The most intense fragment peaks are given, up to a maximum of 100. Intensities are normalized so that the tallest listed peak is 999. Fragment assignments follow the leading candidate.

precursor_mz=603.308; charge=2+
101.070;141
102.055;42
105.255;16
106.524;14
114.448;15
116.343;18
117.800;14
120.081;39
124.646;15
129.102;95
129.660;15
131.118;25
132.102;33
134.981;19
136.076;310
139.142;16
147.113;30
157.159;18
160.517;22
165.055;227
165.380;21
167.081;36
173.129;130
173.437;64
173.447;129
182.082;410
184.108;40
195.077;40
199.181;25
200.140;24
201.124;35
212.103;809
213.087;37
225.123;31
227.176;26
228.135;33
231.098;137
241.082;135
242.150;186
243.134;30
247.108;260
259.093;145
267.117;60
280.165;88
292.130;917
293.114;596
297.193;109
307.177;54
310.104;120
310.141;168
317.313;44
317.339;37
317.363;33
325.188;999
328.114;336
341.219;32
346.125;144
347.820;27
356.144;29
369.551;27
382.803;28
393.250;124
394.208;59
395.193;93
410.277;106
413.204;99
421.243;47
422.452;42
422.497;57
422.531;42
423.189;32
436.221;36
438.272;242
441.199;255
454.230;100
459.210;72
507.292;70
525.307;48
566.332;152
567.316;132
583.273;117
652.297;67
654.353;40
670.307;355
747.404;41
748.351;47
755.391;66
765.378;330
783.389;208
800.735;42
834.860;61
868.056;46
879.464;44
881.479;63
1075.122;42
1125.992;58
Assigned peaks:
mz,ion
182.082,y(1)
310.141,y(2)
747.404,y(6)
259.093,b(2)
346.125,b(3)
459.210,b(4)
670.307,b(6)
783.389,b(7)
292.130,y(2)-H2O
293.114,y(2)-NH3
241.082,b(2)-H2O
328.114,b(3)-H2O
441.199,b(4)-H2O
652.297,b(6)-H2O
765.378,b(7)-H2O
102.055,a(1)
231.098,a(2)
755.391,a(7)
325.188,LPN internal
341.219,NLL internal
438.272,LPNL internal
566.332,PNLLQ internal
101.070,imm Q
136.076,imm Y
Candidate sequences:
1. EESLPNLLQY (near certain, 99%)
Modified residues: none
Source protein: Kelch-like protein 12 (KLHL12, Q53G59)
Organism: Homo sapiens
Neutral mass: 1204.601 Da
Residues the ladder does not order: P5-N6

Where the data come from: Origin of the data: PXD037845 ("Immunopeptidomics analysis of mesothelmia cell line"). The sample was taken from Homo sapiens. The peptides went into the measurement without being digested by a protease. Instrument of acquisition: Orbitrap Fusion.